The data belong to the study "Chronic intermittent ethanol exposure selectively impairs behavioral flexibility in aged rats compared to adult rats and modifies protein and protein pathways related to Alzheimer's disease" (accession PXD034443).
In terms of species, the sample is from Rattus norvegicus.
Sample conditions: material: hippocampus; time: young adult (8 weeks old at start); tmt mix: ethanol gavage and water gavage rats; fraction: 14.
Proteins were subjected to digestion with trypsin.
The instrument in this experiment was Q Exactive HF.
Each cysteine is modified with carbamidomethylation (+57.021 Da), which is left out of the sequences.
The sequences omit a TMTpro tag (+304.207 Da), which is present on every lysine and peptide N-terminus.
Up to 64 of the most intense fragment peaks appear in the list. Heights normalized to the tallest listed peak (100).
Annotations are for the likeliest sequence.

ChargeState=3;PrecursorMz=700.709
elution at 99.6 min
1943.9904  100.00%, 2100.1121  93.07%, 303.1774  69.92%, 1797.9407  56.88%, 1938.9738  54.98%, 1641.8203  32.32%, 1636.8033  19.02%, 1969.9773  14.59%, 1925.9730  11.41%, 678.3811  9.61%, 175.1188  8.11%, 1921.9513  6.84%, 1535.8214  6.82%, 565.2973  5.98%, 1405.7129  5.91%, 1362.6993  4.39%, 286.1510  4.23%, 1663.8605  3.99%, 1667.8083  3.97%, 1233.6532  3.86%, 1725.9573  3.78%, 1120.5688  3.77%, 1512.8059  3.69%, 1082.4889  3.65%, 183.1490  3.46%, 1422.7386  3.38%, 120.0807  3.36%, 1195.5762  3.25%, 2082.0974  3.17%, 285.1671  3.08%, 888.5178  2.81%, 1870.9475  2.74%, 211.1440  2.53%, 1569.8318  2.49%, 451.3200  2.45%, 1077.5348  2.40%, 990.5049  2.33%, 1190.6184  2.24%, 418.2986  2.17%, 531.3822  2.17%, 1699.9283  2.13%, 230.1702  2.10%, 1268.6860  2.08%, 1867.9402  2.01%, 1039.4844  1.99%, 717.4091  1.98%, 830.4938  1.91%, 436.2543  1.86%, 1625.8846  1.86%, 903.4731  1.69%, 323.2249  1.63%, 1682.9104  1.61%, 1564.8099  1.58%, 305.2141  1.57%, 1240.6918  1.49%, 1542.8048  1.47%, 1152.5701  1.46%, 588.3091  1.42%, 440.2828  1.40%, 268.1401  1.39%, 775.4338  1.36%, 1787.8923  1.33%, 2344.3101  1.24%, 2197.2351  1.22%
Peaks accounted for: none made
Candidate sequences: no reliable match
Observed mass: 2099.105 Da